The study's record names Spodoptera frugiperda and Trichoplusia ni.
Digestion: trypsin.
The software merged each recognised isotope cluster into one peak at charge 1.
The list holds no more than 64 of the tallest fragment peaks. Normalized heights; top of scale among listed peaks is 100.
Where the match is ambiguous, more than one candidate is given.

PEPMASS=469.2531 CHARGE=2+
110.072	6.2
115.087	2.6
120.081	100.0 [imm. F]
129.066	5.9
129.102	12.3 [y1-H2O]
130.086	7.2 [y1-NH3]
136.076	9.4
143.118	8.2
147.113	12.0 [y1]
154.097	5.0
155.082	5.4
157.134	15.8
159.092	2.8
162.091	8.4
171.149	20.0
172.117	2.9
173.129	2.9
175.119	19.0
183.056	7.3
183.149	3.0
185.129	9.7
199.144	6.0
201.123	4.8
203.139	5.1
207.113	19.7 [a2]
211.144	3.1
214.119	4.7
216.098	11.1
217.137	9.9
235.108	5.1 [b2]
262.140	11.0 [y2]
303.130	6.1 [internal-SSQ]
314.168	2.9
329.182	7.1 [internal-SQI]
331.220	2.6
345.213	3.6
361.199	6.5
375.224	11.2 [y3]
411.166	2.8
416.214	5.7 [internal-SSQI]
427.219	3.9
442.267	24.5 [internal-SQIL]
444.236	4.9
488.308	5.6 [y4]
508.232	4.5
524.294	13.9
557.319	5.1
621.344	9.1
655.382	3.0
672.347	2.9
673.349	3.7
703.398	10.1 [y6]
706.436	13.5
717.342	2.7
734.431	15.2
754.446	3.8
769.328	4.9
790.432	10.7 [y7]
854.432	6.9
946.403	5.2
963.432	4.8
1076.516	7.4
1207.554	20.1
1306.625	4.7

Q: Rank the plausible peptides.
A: FSSQILDK
Estimated probability: 0.99